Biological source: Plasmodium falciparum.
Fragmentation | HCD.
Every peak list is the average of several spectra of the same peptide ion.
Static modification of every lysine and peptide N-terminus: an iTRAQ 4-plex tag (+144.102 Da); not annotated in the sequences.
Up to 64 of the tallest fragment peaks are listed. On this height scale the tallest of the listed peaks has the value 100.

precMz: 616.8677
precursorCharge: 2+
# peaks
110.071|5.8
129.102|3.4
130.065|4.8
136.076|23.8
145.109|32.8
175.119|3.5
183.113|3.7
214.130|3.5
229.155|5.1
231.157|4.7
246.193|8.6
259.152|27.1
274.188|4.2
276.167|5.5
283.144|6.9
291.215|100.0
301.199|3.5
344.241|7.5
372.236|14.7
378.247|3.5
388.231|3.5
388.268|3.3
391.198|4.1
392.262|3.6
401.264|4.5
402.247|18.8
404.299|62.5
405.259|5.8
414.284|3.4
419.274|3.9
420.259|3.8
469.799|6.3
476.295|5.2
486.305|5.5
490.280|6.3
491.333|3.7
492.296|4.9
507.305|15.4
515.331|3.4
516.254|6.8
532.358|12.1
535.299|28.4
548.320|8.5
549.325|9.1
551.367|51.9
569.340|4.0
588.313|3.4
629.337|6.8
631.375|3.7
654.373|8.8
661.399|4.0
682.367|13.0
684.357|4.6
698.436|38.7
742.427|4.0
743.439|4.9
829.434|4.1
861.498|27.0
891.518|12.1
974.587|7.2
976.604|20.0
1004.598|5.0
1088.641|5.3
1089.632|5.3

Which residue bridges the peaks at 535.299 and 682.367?
For a gap of 147.068, the match is phenylalanine (F), with residue mass 147.068.

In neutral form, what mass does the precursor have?
From (m/z − 1.00728) × 2 we get 1231.721 Da.

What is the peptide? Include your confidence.
NIYFFIK [confident]

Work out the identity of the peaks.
[(136.076, "Y immonium"), (145.109, "intact tag"), (231.157, "a1"), (259.152, "b1"), (274.188, "y1-NH3"), (291.215, "y1"), (344.241, "a2"), (372.236, "b2"), (404.299, "y2"), (507.305, "a3"), (535.299, "b3"), (551.367, "y3"), (654.373, "a4"), (682.367, "b4"), (698.436, "y4"), (829.434, "b5"), (861.498, "y5"), (974.587, "y6")]

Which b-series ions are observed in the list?
b1, b2, b3, b4 and b5.